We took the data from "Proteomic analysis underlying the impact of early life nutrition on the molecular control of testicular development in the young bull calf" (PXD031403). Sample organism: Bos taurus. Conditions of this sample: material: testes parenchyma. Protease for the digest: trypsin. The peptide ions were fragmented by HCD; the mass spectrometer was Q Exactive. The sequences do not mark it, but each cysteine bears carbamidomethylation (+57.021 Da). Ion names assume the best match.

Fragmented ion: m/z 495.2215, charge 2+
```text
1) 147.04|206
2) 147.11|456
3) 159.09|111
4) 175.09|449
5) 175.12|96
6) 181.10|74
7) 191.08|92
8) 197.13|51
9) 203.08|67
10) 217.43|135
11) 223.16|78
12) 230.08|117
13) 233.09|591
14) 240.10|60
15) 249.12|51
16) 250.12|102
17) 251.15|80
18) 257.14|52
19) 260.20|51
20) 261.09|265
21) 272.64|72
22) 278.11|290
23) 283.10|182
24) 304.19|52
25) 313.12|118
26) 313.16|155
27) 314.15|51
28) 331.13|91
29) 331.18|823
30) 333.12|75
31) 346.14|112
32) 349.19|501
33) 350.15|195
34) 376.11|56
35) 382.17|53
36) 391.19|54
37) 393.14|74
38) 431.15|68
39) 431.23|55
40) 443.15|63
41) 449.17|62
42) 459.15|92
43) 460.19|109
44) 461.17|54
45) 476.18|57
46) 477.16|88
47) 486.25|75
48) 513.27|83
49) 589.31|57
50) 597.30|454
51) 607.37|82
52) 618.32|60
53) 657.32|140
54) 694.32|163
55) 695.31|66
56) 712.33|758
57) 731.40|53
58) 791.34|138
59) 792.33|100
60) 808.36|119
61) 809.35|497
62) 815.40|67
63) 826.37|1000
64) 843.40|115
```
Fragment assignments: 147.11 y1; 250.12 a2; 260.20 y2; 261.09 b2-NH3; 278.11 b2; 694.32 y5-H2O; 695.31 y5-NH3; 712.33 y5; 808.36 y6-H2O; 809.35 y6-NH3; 826.37 y6
Match: YNCEYIK
Reliability: probable, 90%
Other possibilities: nothing close
Modified residues: only the fixed ones
Chemical formula: C44H64N10O14S
Precursor mass error: -4.0 ppm
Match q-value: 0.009
Order taken from the database: C3-Y5